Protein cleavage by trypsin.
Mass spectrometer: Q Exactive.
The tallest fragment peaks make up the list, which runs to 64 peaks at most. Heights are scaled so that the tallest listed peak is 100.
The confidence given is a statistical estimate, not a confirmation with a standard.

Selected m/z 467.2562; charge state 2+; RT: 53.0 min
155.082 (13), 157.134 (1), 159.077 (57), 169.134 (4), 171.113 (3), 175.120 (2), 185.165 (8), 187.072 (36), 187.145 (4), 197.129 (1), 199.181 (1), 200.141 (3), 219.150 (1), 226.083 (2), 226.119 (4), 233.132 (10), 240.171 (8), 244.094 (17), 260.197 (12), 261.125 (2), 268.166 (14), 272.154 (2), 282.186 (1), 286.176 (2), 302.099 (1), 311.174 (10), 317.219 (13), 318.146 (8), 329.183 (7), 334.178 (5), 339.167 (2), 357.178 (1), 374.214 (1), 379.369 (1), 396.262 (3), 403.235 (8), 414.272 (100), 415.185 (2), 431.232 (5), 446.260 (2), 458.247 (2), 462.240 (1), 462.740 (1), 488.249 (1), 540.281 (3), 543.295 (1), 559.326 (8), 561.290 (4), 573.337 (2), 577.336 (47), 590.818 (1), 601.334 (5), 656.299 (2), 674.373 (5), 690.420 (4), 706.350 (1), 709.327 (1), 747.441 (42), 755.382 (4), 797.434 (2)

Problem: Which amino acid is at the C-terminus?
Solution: Lysine (K)

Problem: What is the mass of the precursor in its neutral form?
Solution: Result 932.498 Da; calc: (m/z − 1.00728) × 2.

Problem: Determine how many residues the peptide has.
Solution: Number of residues: 9.

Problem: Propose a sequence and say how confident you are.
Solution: GEGIYPGIK, probability 0.99

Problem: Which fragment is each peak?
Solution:
y4: 414.27
a2: 159.08
y5: 577.34
y7: 747.44
b2: 187.07
b3: 244.09
int(PGI): 268.17
int(PG): 155.08
y3: 317.22
y2: 260.20
int(YPG): 318.15
a4: 329.18
int(GIYP): 431.23
int(GIY): 334.18
y6: 690.42
int(GI): 171.11
y4-H2O: 396.26
precursor-H2O²⁺: 458.25
int(YP): 261.13
b7-H2O: 656.30
b3-H2O: 226.08
b4-H2O: 339.17
b4: 357.18

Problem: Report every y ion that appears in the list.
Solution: y2, y3, y4, y5, y6 and y7.

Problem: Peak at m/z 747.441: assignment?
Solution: The ion observed at m/z 747.441 is y7. It represents the last 7 residues (GIYPGIK), charge 1+.